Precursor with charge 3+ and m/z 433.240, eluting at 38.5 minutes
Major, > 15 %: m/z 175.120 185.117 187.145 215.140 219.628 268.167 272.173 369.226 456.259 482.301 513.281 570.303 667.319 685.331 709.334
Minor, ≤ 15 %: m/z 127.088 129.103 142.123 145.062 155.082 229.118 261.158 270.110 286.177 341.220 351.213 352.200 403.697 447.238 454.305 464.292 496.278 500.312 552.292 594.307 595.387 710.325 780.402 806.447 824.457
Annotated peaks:
145.06 → internal-GS
175.12 → y1
185.12 → y3 2+
187.15 → a2
215.14 → b2
219.63 → y4-H2O 2+
229.12 → internal-LD
268.17 → internal-LTA-H2O
272.17 → y2
286.18 → internal-LTA
352.20 → y3-NH3
369.23 → y3
456.26 → y4
482.30 → b5-H2O
500.31 → b5
513.28 → y5
552.29 → y6-H2O
570.30 → y6
595.39 → b6-H2O
667.32 → y7-H2O
685.33 → y7
780.40 → y8-H2O
824.46 → b9-H2O
Candidate peptides:
  LTLTALDGGSPPR - strong
PTMs: none
Formula: C56H96N16O19
Matched intensity: 78%
Stretches of unproven order: L1-T2, L3-A5

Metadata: The analysed material came from Homo sapiens. Digestion enzyme: trypsin. Fragmentation = HCD.